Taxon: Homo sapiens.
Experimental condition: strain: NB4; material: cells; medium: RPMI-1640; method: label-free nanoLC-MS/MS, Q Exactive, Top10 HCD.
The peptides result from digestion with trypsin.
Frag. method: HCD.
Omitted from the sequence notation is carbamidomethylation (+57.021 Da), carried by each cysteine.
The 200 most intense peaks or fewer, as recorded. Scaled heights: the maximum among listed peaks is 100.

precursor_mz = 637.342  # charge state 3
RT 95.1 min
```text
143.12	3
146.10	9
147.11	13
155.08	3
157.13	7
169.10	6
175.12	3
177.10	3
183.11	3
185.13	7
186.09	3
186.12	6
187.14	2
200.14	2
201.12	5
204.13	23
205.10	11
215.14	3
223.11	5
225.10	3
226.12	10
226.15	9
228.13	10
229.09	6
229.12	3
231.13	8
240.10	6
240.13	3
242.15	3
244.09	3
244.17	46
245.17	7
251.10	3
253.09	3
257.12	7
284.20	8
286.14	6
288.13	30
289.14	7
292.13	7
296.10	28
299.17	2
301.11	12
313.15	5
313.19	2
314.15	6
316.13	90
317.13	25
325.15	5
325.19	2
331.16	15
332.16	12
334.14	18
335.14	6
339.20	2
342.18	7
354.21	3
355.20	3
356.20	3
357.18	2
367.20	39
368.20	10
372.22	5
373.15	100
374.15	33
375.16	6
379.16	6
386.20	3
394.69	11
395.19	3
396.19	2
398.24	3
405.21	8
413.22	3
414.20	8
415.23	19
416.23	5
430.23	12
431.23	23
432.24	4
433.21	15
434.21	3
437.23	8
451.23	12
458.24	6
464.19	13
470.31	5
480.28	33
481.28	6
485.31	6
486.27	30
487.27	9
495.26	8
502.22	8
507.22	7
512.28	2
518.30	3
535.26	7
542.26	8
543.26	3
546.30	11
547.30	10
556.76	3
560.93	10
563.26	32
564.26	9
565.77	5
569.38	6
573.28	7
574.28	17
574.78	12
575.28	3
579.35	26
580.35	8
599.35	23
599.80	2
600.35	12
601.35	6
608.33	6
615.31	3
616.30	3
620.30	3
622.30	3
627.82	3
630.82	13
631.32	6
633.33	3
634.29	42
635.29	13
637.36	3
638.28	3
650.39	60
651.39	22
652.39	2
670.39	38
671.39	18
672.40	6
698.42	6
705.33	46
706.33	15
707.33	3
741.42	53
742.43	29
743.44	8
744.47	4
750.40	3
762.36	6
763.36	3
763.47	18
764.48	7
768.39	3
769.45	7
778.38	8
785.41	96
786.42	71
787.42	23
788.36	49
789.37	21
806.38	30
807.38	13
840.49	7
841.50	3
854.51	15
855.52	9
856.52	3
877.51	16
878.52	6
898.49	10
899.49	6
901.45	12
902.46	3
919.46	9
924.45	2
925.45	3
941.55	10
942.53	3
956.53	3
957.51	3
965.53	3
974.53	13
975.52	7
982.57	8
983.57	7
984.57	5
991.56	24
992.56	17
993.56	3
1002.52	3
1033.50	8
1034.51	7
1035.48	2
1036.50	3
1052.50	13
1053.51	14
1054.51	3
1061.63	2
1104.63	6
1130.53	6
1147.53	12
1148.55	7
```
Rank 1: (+43.01)-DHPAVAATLNNLAVLYGK
Match confidence: 0.99
Alternatives: none found
Matched intensity: 35%; Backbone bonds with an ion: 15 of 17; Measured neutral mass: 1909.004 Da
Fragment annotation:
  147.11 y1+
  204.13 y2+
  367.20 y3+
  480.28 y4+
  579.35 y5+
  650.39 y6+
  763.47 y7+
  877.51 y8+
  991.56 y9+
  1104.63 y10+
  296.10 b2+
  464.19 b4+
  563.26 b5+
  634.29 b6+
  705.33 b7+
  806.38 b8+
  919.46 b9+
  1033.50 b10+
  574.28 b11++
  630.82 b12++
  186.12 y2-H2O+
  974.53 y9-NH3+
  788.36 b8-H2O+
  394.69 b8-H2O++
  901.45 b9-H2O+
  451.23 b9-H2O++
  1130.53 b11-NH3+
  565.77 b11-NH3++
  622.30 b12-NH3++
  535.26 a5+
  778.38 a8+
  242.15 internal AVA
  284.20 internal LAV
  299.17 internal NLA
  313.19 internal AVAA
  339.20 internal PAVA
  342.18 internal LNN
  398.24 internal NLAV
  413.22 internal NNLA
  395.19 b8-H2O++ isotope
  481.28 y4+ isotope
  564.26 b5+ isotope
  574.78 b11++ isotope
  575.28 b11++ 2nd isotope
  580.35 y5+ isotope
  631.32 b12++ isotope
  651.39 y6+ isotope
  652.39 y6+ 2nd isotope
  706.33 b7+ isotope
  707.33 b7+ 2nd isotope
  764.48 y7+ isotope
  789.37 b8-H2O+ isotope
  807.38 b8+ isotope
  878.52 y8+ isotope
  902.46 b9-H2O+ isotope
  992.56 y9+ isotope
  993.56 y9+ 2nd isotope
  1034.51 b10+ isotope